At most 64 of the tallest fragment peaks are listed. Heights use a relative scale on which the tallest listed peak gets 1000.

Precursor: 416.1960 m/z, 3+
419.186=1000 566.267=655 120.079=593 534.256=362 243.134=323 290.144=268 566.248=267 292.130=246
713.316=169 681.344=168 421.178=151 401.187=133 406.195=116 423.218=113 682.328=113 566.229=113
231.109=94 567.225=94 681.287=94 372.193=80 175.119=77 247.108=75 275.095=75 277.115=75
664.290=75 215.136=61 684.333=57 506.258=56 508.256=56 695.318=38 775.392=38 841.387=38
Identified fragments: imm. F 120.08; y1 175.12; a2 215.14; b2 243.13; internal-FE 277.12; y2 290.14; internal-YQ 292.13; b3 406.20; y3 419.19; a4 506.26; b4 534.26; y4 566.25; b5-NH3 664.29; y5-H2O 695.32; y5 713.32; y6 841.39
Best hit: IEYQFFEDR
Match confidence: almost certain
Close rivals: -
Modifications: none; Elemental formula: C58H79N13O18; Theoretical neutral mass: 1245.5666 Da; Explained intensity: 64%; Source protein: UDP-glucose:glycoprotein glucosyltransferase 1 (UGGT1, Q9NYU2); Protein positions: 964-972; Protein's organism: Homo sapiens; Observed mass: 1245.566 Da

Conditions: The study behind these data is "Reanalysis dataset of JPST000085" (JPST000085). This one is from Homo sapiens. iPSC (585A1) protein digest analysed without prefractionation on a 2-m monolithic silica C18 capillary column, TripleTOF 5600; searched with ProteinPilot, X!Tandem and Comet against UniProt/Swiss-Prot human, 1% FDR. Conditions of this sample: strain: 585A1 induced pluripotent stem cell line; material: cells. The peptides result from digestion with trypsin. Which instrument? TripleTOF 5600.